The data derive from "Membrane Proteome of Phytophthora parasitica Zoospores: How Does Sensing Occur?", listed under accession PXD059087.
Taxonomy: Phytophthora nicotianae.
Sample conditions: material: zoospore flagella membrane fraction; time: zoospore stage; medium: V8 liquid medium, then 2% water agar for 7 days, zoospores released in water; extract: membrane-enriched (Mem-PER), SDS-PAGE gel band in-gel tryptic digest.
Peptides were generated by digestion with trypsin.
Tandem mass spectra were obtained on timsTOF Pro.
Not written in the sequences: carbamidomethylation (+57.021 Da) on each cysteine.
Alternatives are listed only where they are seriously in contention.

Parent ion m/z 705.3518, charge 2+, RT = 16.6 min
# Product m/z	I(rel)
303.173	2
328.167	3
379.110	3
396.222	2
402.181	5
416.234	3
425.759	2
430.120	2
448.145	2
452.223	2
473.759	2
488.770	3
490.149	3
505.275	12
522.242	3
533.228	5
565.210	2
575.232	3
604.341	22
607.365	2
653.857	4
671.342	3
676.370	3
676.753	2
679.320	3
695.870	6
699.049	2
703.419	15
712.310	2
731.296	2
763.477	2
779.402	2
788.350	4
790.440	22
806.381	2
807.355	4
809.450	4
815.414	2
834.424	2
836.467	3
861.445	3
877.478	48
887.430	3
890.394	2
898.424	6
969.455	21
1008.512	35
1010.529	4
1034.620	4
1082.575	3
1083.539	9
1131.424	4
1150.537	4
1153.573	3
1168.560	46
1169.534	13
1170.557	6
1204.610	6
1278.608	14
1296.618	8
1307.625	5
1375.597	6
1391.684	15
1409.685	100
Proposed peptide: LQCMSSVVTTQR
How sure: 99%
Modifications: only the fixed ones | Chemical formula: C56H100N18O20S2 | Calculated monoisotopic mass: 1408.6803 Da | Intensity explained: 64% | Backbone bonds with an ion: 9 of 11 | Precursor neutral mass: 1408.689 Da | Order not fixed by the main ion series: Q11-R12
Identified fragments:
* 303.173 = y2
* 379.110 = int. CMS
* 402.181 = b3
* 505.275 = y4
* 533.228 = b4
* 604.341 = y5
* 703.419 = y6
* 788.350 = b7-H2O
* 790.440 = y7
* 877.478 = y8
* 1008.512 = y9
* 1150.537 = y10-H2O
* 1168.560 = y10
* 1278.608 = y11-H2O
* 1296.618 = y11
* 1409.685 = p